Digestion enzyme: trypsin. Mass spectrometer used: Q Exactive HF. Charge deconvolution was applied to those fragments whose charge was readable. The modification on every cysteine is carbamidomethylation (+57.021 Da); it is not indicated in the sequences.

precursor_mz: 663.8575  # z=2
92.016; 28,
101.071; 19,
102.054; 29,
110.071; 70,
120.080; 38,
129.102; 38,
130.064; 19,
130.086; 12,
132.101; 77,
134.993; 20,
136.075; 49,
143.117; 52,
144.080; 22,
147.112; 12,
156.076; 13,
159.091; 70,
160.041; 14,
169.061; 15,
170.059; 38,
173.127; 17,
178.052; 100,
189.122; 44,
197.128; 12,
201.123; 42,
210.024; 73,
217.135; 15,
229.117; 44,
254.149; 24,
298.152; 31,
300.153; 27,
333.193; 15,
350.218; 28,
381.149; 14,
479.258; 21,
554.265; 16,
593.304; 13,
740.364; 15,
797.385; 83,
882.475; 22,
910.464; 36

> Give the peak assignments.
[(132.101, "y1"), (189.122, "y2"), (350.218, "b3"), (479.258, "b4"), (593.304, "b5"), (740.364, "b6"), (797.385, "b7"), (910.464, "b8"), (300.153, "y3-H2O"), (882.475, "a8"), (381.149, "int HEN"), (102.054, "immonium E"), (110.071, "immonium H"), (120.080, "immonium F")]

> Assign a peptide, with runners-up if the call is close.
VIHENFGIVEGL
Reliability: 99%

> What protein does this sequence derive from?
Glyceraldehyde-3-phosphate dehydrogenase, testis-specific (Gapdhs, Q64467), residues 267 to 278.

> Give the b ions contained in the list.
b3, b4, b5, b6, b7 and b8.